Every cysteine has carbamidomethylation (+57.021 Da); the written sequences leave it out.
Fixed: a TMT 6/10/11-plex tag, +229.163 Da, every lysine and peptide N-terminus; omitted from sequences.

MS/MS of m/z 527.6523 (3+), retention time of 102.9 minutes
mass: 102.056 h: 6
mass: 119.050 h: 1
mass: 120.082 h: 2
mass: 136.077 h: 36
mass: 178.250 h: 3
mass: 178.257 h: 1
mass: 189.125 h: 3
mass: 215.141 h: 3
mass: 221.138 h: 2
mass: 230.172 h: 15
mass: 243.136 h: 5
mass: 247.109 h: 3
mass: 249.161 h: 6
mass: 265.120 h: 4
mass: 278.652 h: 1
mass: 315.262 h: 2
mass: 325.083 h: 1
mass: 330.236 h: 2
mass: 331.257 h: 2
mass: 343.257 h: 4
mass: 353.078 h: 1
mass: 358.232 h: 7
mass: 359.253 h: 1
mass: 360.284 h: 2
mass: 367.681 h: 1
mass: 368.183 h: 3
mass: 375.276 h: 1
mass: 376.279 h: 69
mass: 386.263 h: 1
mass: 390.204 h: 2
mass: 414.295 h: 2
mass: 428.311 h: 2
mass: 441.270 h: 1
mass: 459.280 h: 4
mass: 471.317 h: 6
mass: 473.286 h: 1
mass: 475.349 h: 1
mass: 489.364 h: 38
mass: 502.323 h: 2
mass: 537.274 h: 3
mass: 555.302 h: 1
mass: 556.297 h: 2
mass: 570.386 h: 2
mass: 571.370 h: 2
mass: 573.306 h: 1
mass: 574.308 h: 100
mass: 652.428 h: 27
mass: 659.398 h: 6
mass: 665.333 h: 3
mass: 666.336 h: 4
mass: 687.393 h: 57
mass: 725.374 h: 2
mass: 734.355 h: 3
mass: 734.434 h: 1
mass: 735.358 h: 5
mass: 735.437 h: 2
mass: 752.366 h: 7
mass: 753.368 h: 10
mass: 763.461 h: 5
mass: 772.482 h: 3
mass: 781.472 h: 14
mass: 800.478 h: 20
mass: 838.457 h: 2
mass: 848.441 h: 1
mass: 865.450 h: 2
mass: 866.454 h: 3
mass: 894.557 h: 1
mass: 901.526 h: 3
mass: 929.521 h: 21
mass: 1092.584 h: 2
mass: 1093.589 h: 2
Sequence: QTDILEYIK (prob. 99%)
PTMs: only the fixed ones
Molecular formula: C67[13C]8H123N13[15N]2O21
Explained intensity: 80%
Bond coverage: 8 of 8
Order not shown by the fragments: none
What each peak is: 376.279 y1 | 489.364 y2 | 652.428 y3 | 781.472 y4 | 894.557 y5 | 358.232 b1 | 459.280 b2 | 574.308 b3 | 687.393 b4 | 800.478 b5 | 929.521 b6 | 1092.584 b7 | 359.253 y1-NH3 | 763.461 y4-H2O | 441.270 b2-H2O | 556.297 b3-H2O | 330.236 a1 | 659.398 a4 | 772.482 a5 | 901.526 a6 | 215.141 int(LE-CO) | 243.136 int(LE) | 102.056 imm(E) | 136.077 imm(Y) | 230.172 tag ion | 1093.589 b7 13C

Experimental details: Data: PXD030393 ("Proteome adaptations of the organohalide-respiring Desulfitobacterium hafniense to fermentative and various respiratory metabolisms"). The sample material stems from Desulfitobacterium hafniense DCB-2. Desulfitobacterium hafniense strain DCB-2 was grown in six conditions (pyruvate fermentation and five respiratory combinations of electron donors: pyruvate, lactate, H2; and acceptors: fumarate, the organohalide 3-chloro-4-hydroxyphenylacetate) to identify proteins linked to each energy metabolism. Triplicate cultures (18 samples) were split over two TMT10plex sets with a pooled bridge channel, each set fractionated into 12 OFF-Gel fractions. Sample conditions: strain: DCB-2; material: cells; extract: OFF-Gel peptide fraction; fraction: 02. Enzymatic digestion was performed using trypsin. Spectra from Orbitrap Fusion Lumos, fragmentation method HCD.